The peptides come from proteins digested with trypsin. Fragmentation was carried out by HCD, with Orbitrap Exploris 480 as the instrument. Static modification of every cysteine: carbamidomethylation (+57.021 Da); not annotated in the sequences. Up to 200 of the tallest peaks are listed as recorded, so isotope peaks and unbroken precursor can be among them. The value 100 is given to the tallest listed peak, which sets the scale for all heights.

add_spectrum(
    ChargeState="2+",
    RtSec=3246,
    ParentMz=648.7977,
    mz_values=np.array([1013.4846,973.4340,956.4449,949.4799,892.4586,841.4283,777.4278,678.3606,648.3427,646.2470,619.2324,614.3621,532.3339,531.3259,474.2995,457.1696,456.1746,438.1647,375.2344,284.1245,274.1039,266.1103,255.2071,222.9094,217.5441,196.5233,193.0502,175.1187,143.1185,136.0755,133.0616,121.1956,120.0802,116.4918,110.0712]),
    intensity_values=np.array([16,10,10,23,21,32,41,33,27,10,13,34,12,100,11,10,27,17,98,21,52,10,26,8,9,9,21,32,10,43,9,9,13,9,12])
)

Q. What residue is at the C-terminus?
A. Arginine [R].

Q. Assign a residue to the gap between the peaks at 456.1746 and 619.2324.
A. A residue mass of 163.0633, that of tyrosine (Y), matches the observed gap of 163.0578.

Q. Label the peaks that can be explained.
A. Imm-Y at 136.0755, y1 at 175.1187, b3-H2O at 266.1103, int. TGD at 274.1039, b3 at 284.1245, y3 at 375.2344, b5-H2O at 438.1647, b5 at 456.1746, y4 at 474.2995, y5 at 531.3259, y5 isotope at 532.3339, y6-CH4SO at 614.3621, b6 at 619.2324, y6 at 678.3606, y7-CH4SO at 777.4278, y7 at 841.4283, y8-CH4SO at 892.4586, y9-CH4SO at 949.4799, y8 at 956.4449, y9 at 1013.4846

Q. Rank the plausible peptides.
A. (-17.03)-QATGDYM(+15.99)GVSLR [99%]

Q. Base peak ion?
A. For m/z 531.3259, the assignment is y5: the last 5 residues (GVSLR), charge 1+.

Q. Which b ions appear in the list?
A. b3, b5 and b6.

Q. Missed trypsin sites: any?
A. None were missed.

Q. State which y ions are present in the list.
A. y1, y3, y4, y5, y6, y7, y8 and y9.